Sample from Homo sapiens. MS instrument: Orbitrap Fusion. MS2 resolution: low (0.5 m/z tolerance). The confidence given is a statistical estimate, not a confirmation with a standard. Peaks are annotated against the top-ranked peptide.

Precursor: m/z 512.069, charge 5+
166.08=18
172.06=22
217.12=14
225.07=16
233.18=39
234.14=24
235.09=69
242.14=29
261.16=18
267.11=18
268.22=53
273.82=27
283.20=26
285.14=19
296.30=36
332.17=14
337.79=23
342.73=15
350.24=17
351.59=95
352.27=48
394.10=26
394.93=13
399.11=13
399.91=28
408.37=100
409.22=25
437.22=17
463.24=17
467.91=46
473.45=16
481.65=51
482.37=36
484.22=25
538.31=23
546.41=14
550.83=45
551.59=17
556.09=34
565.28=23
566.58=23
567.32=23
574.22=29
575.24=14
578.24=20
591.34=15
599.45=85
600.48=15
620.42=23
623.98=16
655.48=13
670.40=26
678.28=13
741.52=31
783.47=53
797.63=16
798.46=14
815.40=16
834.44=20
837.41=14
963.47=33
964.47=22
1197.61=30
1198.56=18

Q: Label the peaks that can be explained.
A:
  268.22 y2 +LK(+8)
  484.22 y4 +SE
  620.42 y5 +K(+8)
  834.44 y7 +VD
  963.47 y8 +E
  550.83 y9(2+) +H
  1197.61 y10 +P
  599.45 y10(2+)
  741.52 y13(2+) +GNL
  235.09 b2 +HP
  350.24 b3 +D
  437.22 b4 +S
  574.22 b5 +H
  351.59 b6(2+) +Q
  815.40 b7 +L
  408.37 b7(2+)
  481.65 b8(2+) +F
  538.31 b9(2+) +I
  623.98 b11(2+) +GN
  217.12 b2-H2O
  332.17 b3-H2O
  575.24 b5 13C
  964.47 y8 13C
  1198.56 y10 13C

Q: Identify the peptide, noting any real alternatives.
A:
1. HPDSHQLFIGNLPHEVDK(+8)SELK(+8) (99%)

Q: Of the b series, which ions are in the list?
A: b2, b3, b4, b5, b6, b7, b8, b9 and b11.

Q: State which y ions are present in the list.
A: y2, y4, y5, y7, y8, y9, y10 and y13.